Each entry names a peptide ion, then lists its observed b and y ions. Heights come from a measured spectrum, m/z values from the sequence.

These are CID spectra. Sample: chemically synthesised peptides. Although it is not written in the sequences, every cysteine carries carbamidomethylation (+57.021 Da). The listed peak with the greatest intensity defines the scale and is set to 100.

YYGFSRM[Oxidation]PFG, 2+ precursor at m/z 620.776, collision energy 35
223.108 2 y2
312.152 1 y5^2
320.160 19 y3
327.134 22 b2
384.155 13 b3
429.202 3 y7^2
457.713 8 y8^2
461.200 3 b7^2
467.196 6 y4
509.726 6 b8^2
531.224 9 b4
539.245 15 y9^2
583.260 63 b9^2
710.329 41 y6
774.357 8 b6
857.397 13 y7
914.419 100 y8
921.392 42 b7
1018.445 2 b8
1077.482 3 y9

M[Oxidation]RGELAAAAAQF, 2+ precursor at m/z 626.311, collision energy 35
294.145 16 y2
304.144 2 b2
365.182 11 y3
373.187 6 b7^2
408.705 33 b8^2
436.219 11 y4
444.224 100 b9^2
479.742 85 b10^2
490.208 5 b4
507.256 12 y5
543.772 77 b11^2
552.793 27 y11^2
578.293 12 y6
603.292 21 b5
649.330 5 y7
674.329 20 b6
745.366 32 b7
762.414 4 y8
816.403 50 b8
887.440 45 b9
948.479 2 y10
958.477 52 b10
1086.536 2 b11
1104.580 4 y11

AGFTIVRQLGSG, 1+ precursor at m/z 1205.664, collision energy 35
377.182 5 b4
461.235 2 y5
490.266 11 b5
589.334 8 b6
617.337 13 y6
716.405 11 y7
745.436 100 b7
829.489 22 y8
873.494 29 b8
930.537 16 y9
986.578 27 b9
1043.600 17 b10
1077.605 19 y10
1130.632 67 b11
1134.627 12 y11

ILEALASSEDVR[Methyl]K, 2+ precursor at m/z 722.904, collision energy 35
227.175 5 b2
317.230 4 y2
356.218 5 b3
416.298 31 y3
417.719 6 y7^2
427.255 26 b4
453.238 8 y8^2
509.780 6 y9^2
531.325 13 y4
540.339 12 b5
545.299 20 y10^2
609.820 45 y11^2
611.376 14 b6
660.367 13 y5
666.362 34 y12^2
698.408 6 b7
747.400 28 y6
785.440 2 b8
834.432 80 y7
905.469 100 y8
914.483 2 b9
1018.553 28 y9
1029.510 9 b10
1089.590 17 y10
1128.578 2 b11
1218.632 12 y11
1298.695 5 b12